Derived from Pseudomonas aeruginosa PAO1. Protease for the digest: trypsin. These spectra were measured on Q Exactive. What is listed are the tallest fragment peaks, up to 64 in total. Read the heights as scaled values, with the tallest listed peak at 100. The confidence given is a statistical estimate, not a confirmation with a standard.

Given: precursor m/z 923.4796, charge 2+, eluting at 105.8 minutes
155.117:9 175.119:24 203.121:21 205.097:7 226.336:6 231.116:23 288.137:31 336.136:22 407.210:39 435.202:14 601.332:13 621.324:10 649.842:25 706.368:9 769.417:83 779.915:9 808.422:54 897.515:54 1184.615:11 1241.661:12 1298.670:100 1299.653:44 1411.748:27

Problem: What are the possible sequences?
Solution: VMGFIGGTADKPAPITDR (99%)

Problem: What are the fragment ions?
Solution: 175.119 y1 | 203.121 a2 | 205.097 int(GF) | 231.116 b2 | 288.137 b3 | 336.136 int(MGF) | 407.210 a4 | 435.202 b4 | 601.332 y5 | 621.324 y12(2+) | 649.842 y13(2+) | 706.368 y14(2+) | 769.417 y7 | 779.915 y15(2+) | 808.422 y16(2+) | 897.515 y8 | 1184.615 y11 | 1241.661 y12 | 1298.670 y13 | 1411.748 y14

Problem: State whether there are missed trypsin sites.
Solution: No missed cleavages.

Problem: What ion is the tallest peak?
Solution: m/z 1298.670 is identified as y13, representing the last 13 residues (GGTADKPAPITDR), charge 1+.